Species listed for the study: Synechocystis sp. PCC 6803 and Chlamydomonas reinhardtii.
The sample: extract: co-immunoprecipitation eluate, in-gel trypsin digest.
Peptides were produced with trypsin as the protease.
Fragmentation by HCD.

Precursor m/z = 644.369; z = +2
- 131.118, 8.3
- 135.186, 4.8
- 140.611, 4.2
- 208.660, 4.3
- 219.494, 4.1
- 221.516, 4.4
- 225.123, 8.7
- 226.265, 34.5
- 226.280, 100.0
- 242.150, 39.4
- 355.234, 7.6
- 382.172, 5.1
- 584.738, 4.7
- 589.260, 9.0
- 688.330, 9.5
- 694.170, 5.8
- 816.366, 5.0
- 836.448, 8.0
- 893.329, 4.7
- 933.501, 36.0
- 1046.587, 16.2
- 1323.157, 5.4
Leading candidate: IQLPSW[+3.9949]VDVVK, probability 35%
Precursor neutral mass: 1286.723 Da
Interpreted peaks:
m/z 242.15: b2
m/z 933.50: y8
m/z 1046.59: y9
m/z 688.33: internal PSW[+3.9949]VDV
m/z 589.26: internal PSW[+3.9949]VD
m/z 225.12: b2-NH3
m/z 836.45: y7
m/z 355.23: b3